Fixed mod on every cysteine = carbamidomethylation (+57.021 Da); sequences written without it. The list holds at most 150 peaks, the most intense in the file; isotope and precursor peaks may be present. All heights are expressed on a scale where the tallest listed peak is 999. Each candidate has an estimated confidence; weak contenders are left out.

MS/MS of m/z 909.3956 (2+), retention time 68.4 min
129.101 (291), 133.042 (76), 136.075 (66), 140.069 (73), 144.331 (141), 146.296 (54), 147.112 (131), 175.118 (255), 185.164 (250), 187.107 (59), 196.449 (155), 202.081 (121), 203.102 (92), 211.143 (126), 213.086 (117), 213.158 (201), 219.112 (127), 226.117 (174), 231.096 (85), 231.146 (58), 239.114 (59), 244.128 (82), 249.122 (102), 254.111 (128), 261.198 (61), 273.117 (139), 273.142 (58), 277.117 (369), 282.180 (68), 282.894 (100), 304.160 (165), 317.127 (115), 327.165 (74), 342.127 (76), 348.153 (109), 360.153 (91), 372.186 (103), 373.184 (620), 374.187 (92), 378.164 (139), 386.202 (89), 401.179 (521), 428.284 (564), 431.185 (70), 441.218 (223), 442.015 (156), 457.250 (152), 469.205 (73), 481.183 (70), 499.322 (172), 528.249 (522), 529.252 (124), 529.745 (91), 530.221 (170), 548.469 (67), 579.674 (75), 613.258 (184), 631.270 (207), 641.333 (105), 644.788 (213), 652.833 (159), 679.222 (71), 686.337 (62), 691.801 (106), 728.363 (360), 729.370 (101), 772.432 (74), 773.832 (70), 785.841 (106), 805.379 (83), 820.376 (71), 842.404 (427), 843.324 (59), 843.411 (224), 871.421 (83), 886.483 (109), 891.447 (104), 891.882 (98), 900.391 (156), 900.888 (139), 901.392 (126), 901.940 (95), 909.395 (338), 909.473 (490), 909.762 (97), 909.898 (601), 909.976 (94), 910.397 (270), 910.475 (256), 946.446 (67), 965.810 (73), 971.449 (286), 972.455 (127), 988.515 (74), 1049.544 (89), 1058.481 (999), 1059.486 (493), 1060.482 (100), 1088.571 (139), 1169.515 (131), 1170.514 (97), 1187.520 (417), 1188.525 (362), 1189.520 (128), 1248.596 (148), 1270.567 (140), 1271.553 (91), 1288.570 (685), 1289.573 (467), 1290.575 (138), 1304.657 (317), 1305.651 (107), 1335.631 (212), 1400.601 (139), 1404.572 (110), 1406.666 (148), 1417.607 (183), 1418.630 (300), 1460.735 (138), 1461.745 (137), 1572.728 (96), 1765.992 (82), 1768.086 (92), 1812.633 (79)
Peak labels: 175.118 = y1 | 202.081 = internal-NS | 203.102 = internal-ET-CO | 213.086 = internal-ET-H2O | 219.112 = internal-AF | 226.117 = a3 | 231.096 = internal-ET | 249.122 = internal-FE-CO | 254.111 = b3 | 277.117 = internal-FE | 304.160 = y2 | 348.153 = internal-AFE | 360.153 = internal-FET-H2O | 373.184 = a4 | 374.187 = a4 iso1 | 378.164 = internal-FET | 401.179 = b4 | 441.218 = y3 | 528.249 = y4 | 529.252 = y4 iso1 | 529.745 = y9²⁺ | 530.221 = b5 | 613.258 = b6-H2O | 631.270 = b6 | 641.333 = y5 | 644.788 = y11²⁺ | 728.363 = y6 | 729.370 = y6 iso1 | 773.832 = y13-H2O²⁺ | 842.404 = y7 | 843.411 = y7 iso1 | 900.391 = precursor-H2O²⁺ | 900.888 = precursor-H2O²⁺ iso1 | 901.392 = precursor-H2O²⁺ iso2 | 909.395 = precursor²⁺ | 909.898 = precursor²⁺ iso1 | 910.397 = precursor²⁺ iso2 | 971.449 = y8 | 972.455 = y8 iso1 | 1058.481 = y9 | 1059.486 = y9 iso1 | 1060.482 = y9 iso2 | 1169.515 = y10-H2O | 1170.514 = y10-H2O iso1 | 1187.520 = y10 | 1188.525 = y10 iso1 | 1189.520 = y10 iso2 | 1270.567 = y11-H2O | 1271.553 = y11-NH3 | 1288.570 = y11 | 1289.573 = y11 iso1 | 1290.575 = y11 iso2 | 1417.607 = y12
Candidate: (pyro)-QAAFETESENSLSHER (fairly high)
PTMs: cyclisation to pyroglutamate on the N-terminus
Formula: C75H112N22O31
Monoisotopic mass: 1816.7864 Da
Intensity explained: 59%
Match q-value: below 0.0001
Source protein: Engulfment and cell motility 3 (ELMO3, A0A671UVL0)
Protein positions: 317-332
Protein's organism: Sparus aurata
Neutral mass: 1816.777 Da

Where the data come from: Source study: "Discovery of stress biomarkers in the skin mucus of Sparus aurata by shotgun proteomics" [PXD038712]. Biological source: Sparus aurata. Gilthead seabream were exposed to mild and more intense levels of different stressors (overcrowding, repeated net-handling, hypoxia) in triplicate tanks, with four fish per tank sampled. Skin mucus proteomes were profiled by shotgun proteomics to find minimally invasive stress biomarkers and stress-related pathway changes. The sample: material: skin mucus; treatment: repeated net-handling. Digestion was done with trypsin. Measurements were performed with Q Exactive as the instrument.